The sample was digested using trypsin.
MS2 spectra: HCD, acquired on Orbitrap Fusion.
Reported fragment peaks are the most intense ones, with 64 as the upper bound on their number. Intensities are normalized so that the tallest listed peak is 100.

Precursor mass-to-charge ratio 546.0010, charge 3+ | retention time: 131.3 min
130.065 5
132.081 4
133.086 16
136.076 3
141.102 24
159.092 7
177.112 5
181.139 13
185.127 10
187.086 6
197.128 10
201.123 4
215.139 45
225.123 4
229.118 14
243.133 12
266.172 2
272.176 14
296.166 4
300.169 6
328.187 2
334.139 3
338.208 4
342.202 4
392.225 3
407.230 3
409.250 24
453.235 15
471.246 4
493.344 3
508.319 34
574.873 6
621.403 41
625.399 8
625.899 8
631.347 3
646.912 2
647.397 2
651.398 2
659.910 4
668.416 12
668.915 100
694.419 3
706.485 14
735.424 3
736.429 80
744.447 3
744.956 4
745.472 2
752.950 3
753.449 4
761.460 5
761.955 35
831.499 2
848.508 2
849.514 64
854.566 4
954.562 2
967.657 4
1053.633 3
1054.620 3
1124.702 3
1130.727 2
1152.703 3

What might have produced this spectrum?
LWSTYLR[Label:13C(6)15N(4)]PLLVVR[Label:13C(6)15N(4)] [confident]

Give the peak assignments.
185.127 = y1, 706.485 = y6, 493.344 = y8^2, 574.873 = y9^2, 625.399 = y10^2, 668.915 = y11^2, 761.955 = y12^2, 300.169 = b2, 659.910 = y11-H2O^2, 752.950 = y12-H2O^2, 272.176 = a2, 136.076 = imm. Y, 159.092 = imm. W, 625.899 = y10^2 M+1, 753.449 = y12-H2O^2 M+1

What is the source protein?
Glutaminyl-peptide cyclotransferase-like protein (QPCTL, Q9NXS2), residues 93 to 105.

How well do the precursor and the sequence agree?
Taking 545.9998 as the calculated m/z, the error equals +2.2 ppm.

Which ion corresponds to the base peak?
At m/z 668.915 the ion is y11^2, which denotes the last 11 residues (STYLRPLLVVR), charge 2+.